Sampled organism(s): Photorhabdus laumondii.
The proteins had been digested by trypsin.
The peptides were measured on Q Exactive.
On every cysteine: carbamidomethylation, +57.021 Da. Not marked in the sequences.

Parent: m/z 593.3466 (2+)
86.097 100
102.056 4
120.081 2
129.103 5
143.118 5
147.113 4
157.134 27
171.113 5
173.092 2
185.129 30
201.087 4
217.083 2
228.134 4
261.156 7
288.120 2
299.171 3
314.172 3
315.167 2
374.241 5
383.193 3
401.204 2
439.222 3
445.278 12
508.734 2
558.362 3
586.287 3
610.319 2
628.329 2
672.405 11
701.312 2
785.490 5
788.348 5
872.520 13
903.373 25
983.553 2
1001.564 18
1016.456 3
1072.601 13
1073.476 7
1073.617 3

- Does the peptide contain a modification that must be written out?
  No modifications to list.

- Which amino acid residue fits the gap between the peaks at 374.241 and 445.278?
  For a gap of 71.037, the match is alanine (A), with residue mass 71.037.

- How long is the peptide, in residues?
  11 residues.

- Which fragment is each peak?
  147.113: y1+, 261.156: y2+, 374.241: y3+, 445.278: y4+, 558.362: y5+, 672.405: y6+, 785.490: y7+, 872.520: y8+, 1001.564: y9+, 1072.601: y10+, 185.129: b2+, 314.172: b3+, 401.204: b4+, 628.329: b6+, 129.103: y1-H2O+, 983.553: y9-H2O+, 383.193: b4-H2O+, 610.319: b6-H2O+, 157.134: a2+, 173.092: int. AE-CO, 201.087: int. AE, 217.083: int. ES, 228.134: int. IN, 288.120: int. AES, 299.171: int. NIA, 315.167: int. SIN, 86.097: L/I immonium, 102.056: E immonium, 1073.617: y10+ 13C

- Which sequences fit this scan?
  IAESINIALNK
P(correct): 99%
Runners-up: none close

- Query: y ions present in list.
  y1, y2, y3, y4, y5, y6, y7, y8, y9 and y10.

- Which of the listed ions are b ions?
  b2, b3, b4 and b6.

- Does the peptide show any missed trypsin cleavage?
  No missed cleavages.